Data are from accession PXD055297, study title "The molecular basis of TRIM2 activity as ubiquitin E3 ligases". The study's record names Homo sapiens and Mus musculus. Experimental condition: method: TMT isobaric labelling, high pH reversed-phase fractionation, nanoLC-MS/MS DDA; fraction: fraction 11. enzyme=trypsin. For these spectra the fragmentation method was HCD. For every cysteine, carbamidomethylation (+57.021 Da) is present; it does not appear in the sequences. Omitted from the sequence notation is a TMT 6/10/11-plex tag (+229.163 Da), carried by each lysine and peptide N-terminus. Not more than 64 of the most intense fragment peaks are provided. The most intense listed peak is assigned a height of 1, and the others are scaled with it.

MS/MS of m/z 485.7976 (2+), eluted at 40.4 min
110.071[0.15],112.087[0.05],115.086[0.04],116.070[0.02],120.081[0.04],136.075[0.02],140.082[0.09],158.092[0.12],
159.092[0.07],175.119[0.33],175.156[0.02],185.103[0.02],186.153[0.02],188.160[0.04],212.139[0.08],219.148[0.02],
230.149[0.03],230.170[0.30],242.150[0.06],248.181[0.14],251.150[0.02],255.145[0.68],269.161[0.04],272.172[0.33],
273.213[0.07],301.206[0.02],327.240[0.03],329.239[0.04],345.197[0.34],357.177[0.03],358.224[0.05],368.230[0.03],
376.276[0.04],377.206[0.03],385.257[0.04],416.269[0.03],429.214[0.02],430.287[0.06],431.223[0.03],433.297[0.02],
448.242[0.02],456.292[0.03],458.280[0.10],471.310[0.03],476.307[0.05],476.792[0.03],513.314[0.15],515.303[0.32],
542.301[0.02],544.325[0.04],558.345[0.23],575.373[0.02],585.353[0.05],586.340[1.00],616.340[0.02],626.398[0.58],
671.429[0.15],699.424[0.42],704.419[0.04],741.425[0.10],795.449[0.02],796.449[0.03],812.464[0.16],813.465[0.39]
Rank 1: DIGAIPR (prob. 0.98)
Theoretical neutral mass: 969.5810 Da | Intensity explained: 70% | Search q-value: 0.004 | Protein: Dihydropyrimidinase-related protein 5 (Dpysl5, Q9EQF6) | Stretches of unproven order: none
Peak identities: y1 at 175.119, y2 at 272.172, y3 at 385.257, y4 at 456.292, y5 at 513.314, y6 at 626.398, b1 at 345.197, b2 at 458.280, b3 at 515.303, b4 at 586.340, b5 at 699.424, y1-NH3 at 158.092, y2-NH3 at 255.145, y3-NH3 at 368.230, a2 at 430.287, a4 at 558.345, a5 at 671.429, parent-H2O++ at 476.792, int(IGA) at 242.150, imm R-NH3 at 112.087, tag ion at 230.170